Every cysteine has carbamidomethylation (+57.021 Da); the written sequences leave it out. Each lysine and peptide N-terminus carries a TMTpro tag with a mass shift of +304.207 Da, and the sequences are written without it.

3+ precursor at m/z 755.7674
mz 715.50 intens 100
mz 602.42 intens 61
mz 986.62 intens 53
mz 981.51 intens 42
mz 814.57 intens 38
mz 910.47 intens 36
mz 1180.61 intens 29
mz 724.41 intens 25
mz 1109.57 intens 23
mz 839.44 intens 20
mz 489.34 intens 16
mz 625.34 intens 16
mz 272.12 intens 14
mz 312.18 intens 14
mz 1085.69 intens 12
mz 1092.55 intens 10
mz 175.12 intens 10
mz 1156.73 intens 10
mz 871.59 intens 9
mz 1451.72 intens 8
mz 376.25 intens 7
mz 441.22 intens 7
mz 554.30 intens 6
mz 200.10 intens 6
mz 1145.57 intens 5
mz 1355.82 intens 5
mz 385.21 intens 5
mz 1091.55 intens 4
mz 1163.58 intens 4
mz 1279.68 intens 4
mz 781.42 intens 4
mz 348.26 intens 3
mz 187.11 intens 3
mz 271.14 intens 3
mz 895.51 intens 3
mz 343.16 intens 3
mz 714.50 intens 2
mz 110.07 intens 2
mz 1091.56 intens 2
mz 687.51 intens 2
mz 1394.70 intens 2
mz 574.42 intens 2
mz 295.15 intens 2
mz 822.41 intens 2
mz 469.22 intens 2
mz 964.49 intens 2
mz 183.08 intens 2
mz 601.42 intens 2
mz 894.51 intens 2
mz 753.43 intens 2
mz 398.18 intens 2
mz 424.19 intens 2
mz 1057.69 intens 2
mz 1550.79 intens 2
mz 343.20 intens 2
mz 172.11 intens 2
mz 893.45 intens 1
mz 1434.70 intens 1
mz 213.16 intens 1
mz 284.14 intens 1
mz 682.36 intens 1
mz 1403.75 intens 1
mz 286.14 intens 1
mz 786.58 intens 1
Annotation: 175.12 y1 | 312.18 y2 | 441.22 y3 | 554.30 y4 | 625.34 y5 | 724.41 y6 | 839.44 y7 | 910.47 y8 | 981.51 y9 | 1109.57 y10 | 1180.61 y11 | 1279.68 y12 | 1394.70 y13 | 1451.72 y14 | 1550.79 y15 | 376.25 b1 | 489.34 b2 | 602.42 b3 | 715.50 b4 | 814.57 b5 | 871.59 b6 | 986.62 b7 | 1085.69 b8 | 1156.73 b9 | 1355.82 b11 | 295.15 y2-NH3 | 424.19 y3-NH3 | 822.41 y7-NH3 | 893.45 y8-NH3 | 964.49 y9-NH3 | 1091.56 y10-H2O | 1092.55 y10-NH3 | 1163.58 y11-NH3 | 1434.70 y14-NH3 | 348.26 a1 | 574.42 a3 | 687.51 a4 | 786.58 a5 | 1057.69 a8 | 172.11 internal AQ-CO | 200.10 internal AQ | 213.16 internal LV | 271.14 internal AQA | 272.12 internal VGD | 286.14 internal DVA | 343.16 internal GDVA | 385.21 internal LVGD | 110.07 imm(H)
Likeliest peptide: ALLLVGDVAQAADVAIEHR - very high, 99%
Mods: only the fixed ones | Molecular formula: C94[13C]7H170N26[15N]2O30 | Monoisotopic mass: 2264.2813 Da | Explained intensity: 94% | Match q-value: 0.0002 | Protein: Vacuolar protein sorting-associated protein 16 homolog (Vps16, A6HQ90) | Residues: 787-805 | Observed mass: 2264.280 Da | Order taken from the database: none

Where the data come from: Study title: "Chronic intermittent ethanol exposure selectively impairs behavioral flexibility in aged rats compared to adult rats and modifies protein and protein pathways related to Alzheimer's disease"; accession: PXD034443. The sample was prepared from Rattus norvegicus. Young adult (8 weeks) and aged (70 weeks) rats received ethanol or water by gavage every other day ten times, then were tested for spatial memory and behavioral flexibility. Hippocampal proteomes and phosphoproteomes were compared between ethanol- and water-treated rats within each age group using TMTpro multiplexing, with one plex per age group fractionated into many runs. The sample: material: hippocampus; time: aged (70 weeks old at start); tmt mix: ethanol gavage and water gavage rats; fraction: 7. The protein sample was treated with trypsin for digestion. MS used: Q Exactive HF.